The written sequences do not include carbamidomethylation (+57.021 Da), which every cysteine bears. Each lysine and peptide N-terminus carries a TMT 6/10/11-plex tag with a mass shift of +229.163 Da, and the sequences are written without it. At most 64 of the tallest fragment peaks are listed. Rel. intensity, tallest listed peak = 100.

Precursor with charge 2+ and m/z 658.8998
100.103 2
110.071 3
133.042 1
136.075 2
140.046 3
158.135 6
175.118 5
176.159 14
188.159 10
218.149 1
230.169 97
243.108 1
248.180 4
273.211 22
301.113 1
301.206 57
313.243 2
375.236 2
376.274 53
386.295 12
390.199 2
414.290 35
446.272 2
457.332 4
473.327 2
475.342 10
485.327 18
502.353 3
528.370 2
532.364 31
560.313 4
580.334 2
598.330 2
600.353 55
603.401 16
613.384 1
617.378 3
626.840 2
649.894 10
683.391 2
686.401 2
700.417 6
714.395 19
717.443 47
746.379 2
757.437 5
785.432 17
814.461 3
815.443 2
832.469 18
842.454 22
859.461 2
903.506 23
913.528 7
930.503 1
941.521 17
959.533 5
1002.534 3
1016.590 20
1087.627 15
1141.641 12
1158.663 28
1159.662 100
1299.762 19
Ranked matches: {"ALADNAGVK": "near certain"}
Formula: C52[13C]8H103N13[15N]2O17; Calculated monoisotopic mass: 1315.7865 Da; Mass error: -1.1 ppm; Bonds covered: 8 of 8; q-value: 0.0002; Protein: T-complex protein 1 subunit theta (NEMVEDRAFT_v1g244189, A7SBU6); Protein positions: 450-458; Species: Nematostella vectensis; Residues whose order the peaks leave open: none
Annotation:
ion	m/z
whole tag	230.169
internal NAG	243.108
a1	273.211
internal ADN	301.113
b1	301.206
y1	376.274
a2	386.295
b2	414.290
a3	457.332
y2	475.342
b3	485.327
y3	532.364
b4	600.353
y4	603.401
p-H2O^2+	649.894
a5	686.401
y5-NH3	700.417
b5	714.395
y5	717.443
a6	757.437
b6	785.432
y6-H2O	814.461
y6-NH3	815.443
y6	832.469
b7	842.454
y7	903.506
a8	913.528
b8	941.521
y8	1016.590

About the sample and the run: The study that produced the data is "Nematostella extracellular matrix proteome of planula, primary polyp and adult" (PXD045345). This one is from Nematostella vectensis. Sample conditions: material: decellularized mesoglea (extracellular matrix). The protease here was trypsin. Acquisition was done on Q Exactive.